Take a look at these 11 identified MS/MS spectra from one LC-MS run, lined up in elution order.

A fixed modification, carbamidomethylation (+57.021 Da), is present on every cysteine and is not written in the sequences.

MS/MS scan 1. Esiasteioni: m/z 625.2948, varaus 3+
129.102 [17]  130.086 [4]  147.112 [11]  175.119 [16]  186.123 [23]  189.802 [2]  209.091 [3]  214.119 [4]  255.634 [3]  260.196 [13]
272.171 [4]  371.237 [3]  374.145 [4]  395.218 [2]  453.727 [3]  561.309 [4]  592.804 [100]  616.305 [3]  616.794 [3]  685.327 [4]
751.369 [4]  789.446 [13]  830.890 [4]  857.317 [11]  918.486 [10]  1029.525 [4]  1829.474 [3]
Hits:
* NVCHGSDSVESANKEIK, fairly confident
Calculated mass: 1872.8636 Da; Precursor mass error: -0.5 ppm; Cleavages seen: 7 of 16
Annotated peaks:
y(1)-H2O 129.102
y(1)-NH3 130.086
y(1) 147.112
a(2) 186.123
b(2) 214.119
y(2) 260.196
b(3) 374.145
y(7) 789.446
y(15)^2 830.890
b(8) 857.317
y(8) 918.486

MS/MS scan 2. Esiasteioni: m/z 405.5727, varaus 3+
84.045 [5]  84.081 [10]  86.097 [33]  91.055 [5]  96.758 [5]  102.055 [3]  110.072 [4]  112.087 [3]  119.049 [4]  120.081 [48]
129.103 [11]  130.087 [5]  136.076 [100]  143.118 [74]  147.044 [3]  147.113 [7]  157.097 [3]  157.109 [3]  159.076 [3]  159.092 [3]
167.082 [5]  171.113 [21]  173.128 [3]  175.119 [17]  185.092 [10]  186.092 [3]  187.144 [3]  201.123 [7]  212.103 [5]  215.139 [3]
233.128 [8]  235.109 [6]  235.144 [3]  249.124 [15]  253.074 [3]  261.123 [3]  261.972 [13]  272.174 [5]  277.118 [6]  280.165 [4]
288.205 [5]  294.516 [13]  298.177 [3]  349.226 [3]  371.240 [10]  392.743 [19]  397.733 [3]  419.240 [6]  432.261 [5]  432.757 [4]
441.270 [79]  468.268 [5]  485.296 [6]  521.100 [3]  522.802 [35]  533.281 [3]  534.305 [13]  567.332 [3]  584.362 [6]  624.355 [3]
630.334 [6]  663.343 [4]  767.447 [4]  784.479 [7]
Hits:
* AVYPSIVGRPR, confident
Calculated mass: 1213.6931 Da; Precursor mass error: +2.6 ppm; Cleavages seen: 8 of 10
Annotated peaks:
L/I immonium 86.097
R-NH3 immonium 112.087
int(VG-CO) 129.103
Y immonium 136.076
a(2) 143.118
int(VG) 157.097
y(1)-H2O 157.109
int(PS-H2O) 167.082
b(2) 171.113
int(SI-CO) 173.128
y(1) 175.119
int(PS) 185.092
int(SI) 201.123
int(YP-CO) 233.128
int(YP) 261.123
y(2) 272.174
int(PSI-H2O) 280.165
y(8)^3 294.516
int(PSI) 298.177
y(6)^2 349.226
y(7)^2 392.743
y(8)-H2O^2 432.261
y(8)-NH3^2 432.757
y(8)^2 441.270
y(4)-NH3 468.268
y(4) 485.296
y(9)^2 522.802
y(5)-NH3 567.332
y(5) 584.362
y(7)-NH3 767.447
y(7) 784.479

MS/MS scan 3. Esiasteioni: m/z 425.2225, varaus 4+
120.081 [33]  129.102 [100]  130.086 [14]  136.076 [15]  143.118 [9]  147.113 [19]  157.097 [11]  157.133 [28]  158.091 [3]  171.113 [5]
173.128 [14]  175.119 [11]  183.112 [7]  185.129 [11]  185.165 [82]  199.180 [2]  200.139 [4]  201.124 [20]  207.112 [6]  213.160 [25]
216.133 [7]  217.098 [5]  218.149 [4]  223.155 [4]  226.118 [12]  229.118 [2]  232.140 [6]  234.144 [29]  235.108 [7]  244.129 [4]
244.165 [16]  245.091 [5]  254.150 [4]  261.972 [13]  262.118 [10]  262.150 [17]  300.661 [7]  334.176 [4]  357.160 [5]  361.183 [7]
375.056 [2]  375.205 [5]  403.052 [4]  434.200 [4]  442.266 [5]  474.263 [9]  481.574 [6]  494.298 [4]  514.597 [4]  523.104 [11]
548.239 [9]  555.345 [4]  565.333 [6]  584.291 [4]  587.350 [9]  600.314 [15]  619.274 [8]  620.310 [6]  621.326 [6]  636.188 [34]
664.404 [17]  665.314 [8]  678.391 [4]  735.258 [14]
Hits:
* GVVIDKDFSHPQMPK, confident
Calculated mass: 1696.8607 Da; Precursor mass error: +0.1 ppm; Cleavages seen: 7 of 14
Annotated peaks:
F immonium 120.081
a(2) 129.102
y(1)-NH3 130.086
y(1) 147.113
b(2) 157.097
y(2) 244.165
y(5)^2 300.661
int(PQM) 357.160
y(3) 375.205
y(12)^3 481.574
y(13)^3 514.597
y(5) 600.314
y(11)^2 665.314

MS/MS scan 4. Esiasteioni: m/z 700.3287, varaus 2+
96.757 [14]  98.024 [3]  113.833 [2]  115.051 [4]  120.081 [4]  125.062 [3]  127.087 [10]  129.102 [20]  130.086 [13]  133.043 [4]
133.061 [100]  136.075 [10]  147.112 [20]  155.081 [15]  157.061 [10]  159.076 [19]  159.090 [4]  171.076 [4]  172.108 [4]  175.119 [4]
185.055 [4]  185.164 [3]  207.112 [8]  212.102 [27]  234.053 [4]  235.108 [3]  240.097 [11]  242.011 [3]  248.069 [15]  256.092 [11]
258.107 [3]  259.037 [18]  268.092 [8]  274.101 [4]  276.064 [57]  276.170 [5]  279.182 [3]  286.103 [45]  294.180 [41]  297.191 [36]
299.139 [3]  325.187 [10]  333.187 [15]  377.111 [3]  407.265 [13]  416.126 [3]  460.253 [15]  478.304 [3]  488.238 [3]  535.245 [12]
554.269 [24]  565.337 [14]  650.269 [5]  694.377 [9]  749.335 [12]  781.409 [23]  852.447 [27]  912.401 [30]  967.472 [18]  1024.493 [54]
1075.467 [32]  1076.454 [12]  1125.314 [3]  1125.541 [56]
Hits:
* GPGLYYVDSDGTR, confident
Calculated mass: 1398.6416 Da; Precursor mass error: +0.9 ppm; Cleavages seen: 9 of 12
Annotated peaks:
a(2) 127.087
Y immonium 136.075
b(2) 155.081
y(1) 175.119
b(3) 212.102
a(4) 297.191
b(4) 325.187
y(3) 333.187
y(5) 535.245
y(6) 650.269
y(7) 749.335
y(8) 912.401
y(9) 1075.467
Likely interfering peptide: DCTGDASESAIFK (2+), giving y(1) 147.112, b(2) 276.064, y(2) 294.180, b(3) 377.111, y(3) 407.265, y(4) 478.304, y(5) 565.337, y(6) 694.377, y(7) 781.409, y(8) 852.447, y(9) 967.472, y(10) 1024.493, y(11) 1125.541

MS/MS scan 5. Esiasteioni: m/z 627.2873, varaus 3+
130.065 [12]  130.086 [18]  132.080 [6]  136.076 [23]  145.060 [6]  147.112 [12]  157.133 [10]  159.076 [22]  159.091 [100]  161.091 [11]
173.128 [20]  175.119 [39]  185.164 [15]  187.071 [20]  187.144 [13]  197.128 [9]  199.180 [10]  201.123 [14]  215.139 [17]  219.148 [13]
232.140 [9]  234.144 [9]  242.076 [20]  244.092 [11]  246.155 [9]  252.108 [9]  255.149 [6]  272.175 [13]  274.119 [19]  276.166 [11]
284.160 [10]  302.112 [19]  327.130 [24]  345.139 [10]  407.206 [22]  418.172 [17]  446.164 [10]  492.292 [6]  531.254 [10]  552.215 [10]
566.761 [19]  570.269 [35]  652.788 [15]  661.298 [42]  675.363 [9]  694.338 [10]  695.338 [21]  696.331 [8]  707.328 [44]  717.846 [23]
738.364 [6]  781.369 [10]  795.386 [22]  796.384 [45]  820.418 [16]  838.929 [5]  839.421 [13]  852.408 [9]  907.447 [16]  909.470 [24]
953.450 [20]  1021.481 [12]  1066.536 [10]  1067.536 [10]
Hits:
* GSDWLGDQNSIHYMTR, confident
Calculated mass: 1878.8319 Da; Precursor mass error: +4.3 ppm; Cleavages seen: 11 of 15
Annotated peaks:
Y immonium 136.076
b(2) 145.060
W immonium 159.091
int(SI-CO) 173.128
y(1) 175.119
int(SI) 201.123
b(3)-H2O 242.076
int(DQ) 244.092
int(DW-CO) 274.119
y(2) 276.166
int(DW) 302.112
y(3) 407.206
a(4) 418.172
b(4) 446.164
y(9)-NH3^2 566.761
y(4) 570.269
y(11)-NH3^2 652.788
y(11)^2 661.298
y(5) 707.328
y(12)^2 717.846
y(6) 820.418
y(7) 907.447
y(8) 1021.481
Likely interfering peptide: TSLTNFIDESK (2+), giving y(1) 147.112, y(2) 234.144, y(6) 738.364, y(7) 852.408, y(8) 953.450, y(9) 1066.536

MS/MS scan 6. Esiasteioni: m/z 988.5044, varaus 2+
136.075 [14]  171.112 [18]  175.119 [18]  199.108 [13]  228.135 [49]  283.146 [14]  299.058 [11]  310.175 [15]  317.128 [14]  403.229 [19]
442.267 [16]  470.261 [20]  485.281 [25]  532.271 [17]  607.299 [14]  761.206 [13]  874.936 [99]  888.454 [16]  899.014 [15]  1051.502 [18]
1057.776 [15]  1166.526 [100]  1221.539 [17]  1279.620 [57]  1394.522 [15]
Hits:
* INPTTGLIDYDQLEANAK, fairly confident
Calculated mass: 1974.9898 Da; Precursor mass error: +2.2 ppm; Cleavages seen: 6 of 17
Annotated peaks:
Y immonium 136.075
int(GL) 171.112
int(PT) 199.108
b(2) 228.135
y(4) 403.229
int(PTTGL) 470.261
y(5) 532.271
y(16)^2 874.936
y(9) 1051.502
y(10) 1166.526
y(11) 1279.620

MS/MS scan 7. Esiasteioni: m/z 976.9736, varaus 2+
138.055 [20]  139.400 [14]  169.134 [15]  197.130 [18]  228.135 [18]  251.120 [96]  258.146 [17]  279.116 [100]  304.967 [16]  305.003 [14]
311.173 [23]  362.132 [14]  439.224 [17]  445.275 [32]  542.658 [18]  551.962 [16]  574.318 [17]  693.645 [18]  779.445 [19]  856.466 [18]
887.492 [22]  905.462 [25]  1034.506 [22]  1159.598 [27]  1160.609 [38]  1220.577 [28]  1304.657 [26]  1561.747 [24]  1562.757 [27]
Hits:
* MFIGGLNWETTEEGLQK, fairly confident
Calculated mass: 1951.9350 Da; Precursor mass error: -1.2 ppm; Cleavages seen: 7 of 16
Annotated peaks:
int(LN) 228.135
a(2) 251.120
y(2)-NH3 258.146
b(2) 279.116
y(4) 445.275
y(5) 574.318
y(8) 905.462
y(9) 1034.506
y(10) 1220.577
y(14) 1561.747
y(14) M+1 1562.757

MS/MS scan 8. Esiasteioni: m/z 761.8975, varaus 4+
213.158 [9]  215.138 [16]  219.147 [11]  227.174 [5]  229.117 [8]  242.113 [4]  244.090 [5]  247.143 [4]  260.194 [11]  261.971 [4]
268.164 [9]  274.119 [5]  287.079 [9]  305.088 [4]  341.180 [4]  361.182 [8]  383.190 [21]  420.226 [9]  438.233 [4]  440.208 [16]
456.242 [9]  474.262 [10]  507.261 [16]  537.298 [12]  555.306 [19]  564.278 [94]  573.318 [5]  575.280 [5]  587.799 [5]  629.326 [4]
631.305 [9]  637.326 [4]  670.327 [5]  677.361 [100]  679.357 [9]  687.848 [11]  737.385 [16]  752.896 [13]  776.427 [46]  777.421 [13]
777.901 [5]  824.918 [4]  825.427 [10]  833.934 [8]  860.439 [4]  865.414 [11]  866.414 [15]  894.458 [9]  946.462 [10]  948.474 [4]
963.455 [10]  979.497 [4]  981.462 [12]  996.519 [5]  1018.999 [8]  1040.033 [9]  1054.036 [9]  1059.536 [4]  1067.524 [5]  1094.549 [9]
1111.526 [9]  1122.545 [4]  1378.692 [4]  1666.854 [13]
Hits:
* TLTGTVIDSGDGVTHVIPVADGYVIGSCIK, fairly confident
Calculated mass: 3043.5536 Da; Precursor mass error: +2.4 ppm; Cleavages seen: 13 of 29
Annotated peaks:
int(VI) 213.158
b(2) 215.138
int(ID) 229.117
int(ADG) 244.090
y(2) 260.194
int(PVA) 268.164
int(CI) 274.119
int(GSC-H2O) 287.079
int(GSC) 305.088
int(PVAD) 383.190
y(3) 420.226
int(PVADG) 440.208
b(5)-H2O 456.242
b(5) 474.262
y(4) 507.261
b(6)-H2O 555.306
y(5) 564.278
b(6) 573.318
y(6) 677.361
y(14)-H2O^2 737.385
y(7) 776.427
b(17)-H2O^2 824.918
b(17)^2 833.934
y(9)-NH3 979.497
y(9) 996.519
y(10) 1111.526
y(22)^2 1122.545
y(13) 1378.692
b(17) 1666.854

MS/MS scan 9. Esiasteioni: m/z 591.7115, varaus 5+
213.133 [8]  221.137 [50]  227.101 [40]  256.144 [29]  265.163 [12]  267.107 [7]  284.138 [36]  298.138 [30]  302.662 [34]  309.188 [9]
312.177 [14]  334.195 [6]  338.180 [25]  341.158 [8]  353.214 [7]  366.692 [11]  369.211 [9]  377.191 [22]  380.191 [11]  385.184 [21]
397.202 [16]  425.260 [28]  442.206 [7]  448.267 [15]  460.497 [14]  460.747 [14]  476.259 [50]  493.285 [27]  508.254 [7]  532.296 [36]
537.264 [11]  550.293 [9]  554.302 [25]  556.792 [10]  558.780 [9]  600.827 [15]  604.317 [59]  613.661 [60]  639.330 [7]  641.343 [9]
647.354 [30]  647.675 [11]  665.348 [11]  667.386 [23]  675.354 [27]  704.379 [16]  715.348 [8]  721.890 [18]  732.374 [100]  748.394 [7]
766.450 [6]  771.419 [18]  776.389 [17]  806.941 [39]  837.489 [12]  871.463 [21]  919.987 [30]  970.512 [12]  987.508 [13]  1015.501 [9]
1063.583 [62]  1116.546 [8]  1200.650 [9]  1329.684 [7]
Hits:
* RGYVQAGPWTPEAVIEHPEAVLELHR, confident
Calculated mass: 2953.5199 Da; Precursor mass error: +0.4 ppm; Cleavages seen: 20 of 25
Annotated peaks:
y(3)^2 213.133
int(PE) 227.101
int(PW-CO) 256.144
int(EH) 267.107
int(PW) 284.138
int(PEA) 298.138
b(5)^2 302.662
y(2) 312.177
y(5)^2 334.195
b(6)^2 338.180
int(GPW) 341.158
b(7)^2 366.692
b(3) 377.191
int(IEH) 380.191
int(PWT) 385.184
y(3) 425.260
int(GPWT) 442.206
a(4) 448.267
b(4) 476.259
b(9)^2 508.254
y(9)^2 532.296
y(4) 554.302
b(10)^2 558.780
y(10)^2 600.827
b(5) 604.317
y(16)^3 613.661
int(PEAVIE) 639.330
a(6) 647.354
y(11)^2 665.348
y(5) 667.386
b(6) 675.354
a(7) 704.379
b(7)-NH3 715.348
y(12)^2 721.890
b(7) 732.374
y(6) 766.450
y(13)^2 771.419
y(14)^2 806.941
y(7) 837.489
y(15)^2 871.463
y(16)^2 919.987
y(17)^2 970.512
a(9) 987.508
b(9) 1015.501
y(9) 1063.583
b(10) 1116.546
y(10) 1200.650
y(11) 1329.684

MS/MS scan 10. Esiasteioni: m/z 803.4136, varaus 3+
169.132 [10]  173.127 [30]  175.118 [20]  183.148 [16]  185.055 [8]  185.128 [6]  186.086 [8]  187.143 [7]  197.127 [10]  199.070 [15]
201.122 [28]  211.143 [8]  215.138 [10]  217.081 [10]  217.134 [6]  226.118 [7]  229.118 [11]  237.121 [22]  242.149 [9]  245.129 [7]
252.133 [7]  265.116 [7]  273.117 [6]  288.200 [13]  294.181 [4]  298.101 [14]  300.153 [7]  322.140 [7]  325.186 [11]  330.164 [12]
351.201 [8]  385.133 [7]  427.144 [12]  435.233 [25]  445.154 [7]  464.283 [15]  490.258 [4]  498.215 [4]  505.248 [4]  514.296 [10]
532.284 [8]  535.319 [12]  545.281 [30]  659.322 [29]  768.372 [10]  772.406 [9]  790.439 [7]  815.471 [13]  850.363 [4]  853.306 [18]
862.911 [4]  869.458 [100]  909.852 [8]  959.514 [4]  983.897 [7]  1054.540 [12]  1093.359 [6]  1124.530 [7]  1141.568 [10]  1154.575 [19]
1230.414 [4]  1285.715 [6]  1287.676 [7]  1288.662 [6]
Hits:
* GPPVLAEDFLDISGQPINPWSR, confident
Calculated mass: 2407.2172 Da; Precursor mass error: +0.7 ppm; Cleavages seen: 12 of 21
Annotated peaks:
int(PV-CO) 169.132
int(IS-CO) 173.127
y(1) 175.118
int(PI-CO) 183.148
int(LA) 185.128
int(GQ) 186.086
int(PV) 197.127
int(IS) 201.122
int(PI) 211.143
int(QP) 226.118
int(LD) 229.118
b(3) 252.133
int(SGQ) 273.117
int(PPV) 294.181
int(PIN) 325.186
y(5)^2 330.164
b(4) 351.201
y(7)^2 435.233
b(5) 464.283
y(8)-H2O^2 490.258
b(6) 535.319
y(4) 545.281
y(5) 659.322
y(6) 772.406
y(7) 869.458
y(9) 1054.540
y(10) 1141.568
b(11) 1154.575

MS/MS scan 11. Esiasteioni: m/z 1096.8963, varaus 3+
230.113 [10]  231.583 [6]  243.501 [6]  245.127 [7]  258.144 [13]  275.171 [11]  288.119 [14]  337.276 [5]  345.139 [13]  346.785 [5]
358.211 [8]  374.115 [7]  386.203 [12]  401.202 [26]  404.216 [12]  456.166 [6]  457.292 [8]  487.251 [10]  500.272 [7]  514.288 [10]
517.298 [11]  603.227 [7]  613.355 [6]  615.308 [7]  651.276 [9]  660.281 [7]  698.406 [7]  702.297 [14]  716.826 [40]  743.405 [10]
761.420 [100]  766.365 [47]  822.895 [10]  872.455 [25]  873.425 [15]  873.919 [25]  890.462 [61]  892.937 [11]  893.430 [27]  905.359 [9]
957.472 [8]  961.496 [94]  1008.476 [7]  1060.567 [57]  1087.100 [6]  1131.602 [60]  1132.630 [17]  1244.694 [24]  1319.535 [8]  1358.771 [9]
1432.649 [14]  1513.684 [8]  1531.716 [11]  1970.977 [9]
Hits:
* TQDEEVGDGTTSVIVLTGELLAVAEPFLEQK, confident
Calculated mass: 3287.6660 Da; Precursor mass error: +0.3 ppm; Cleavages seen: 15 of 30
Annotated peaks:
b(2) 230.113
int(PF) 245.127
y(2)-NH3 258.144
y(2) 275.171
int(TGE) 288.119
b(3) 345.139
int(PFL) 358.211
y(3)-H2O 386.203
int(LTGE) 401.202
y(3) 404.216
b(4)-H2O 456.166
y(4)-NH3 500.272
y(4) 517.298
b(5) 603.227
b(6) 702.297
y(6)-H2O 743.405
y(6) 761.420
y(7)-H2O 872.455
y(7)-NH3 873.425
y(7) 890.462
y(8) 961.496
y(9) 1060.567
y(10) 1131.602
y(11) 1244.694
b(14) 1432.649
b(15)-H2O 1513.684
b(15) 1531.716

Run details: The sample comes from Trichoplax sp. H2. Conditions of this sample: material: whole animals. Digestion of the proteins employed trypsin. MS2 spectra: HCD, acquired on Q Exactive.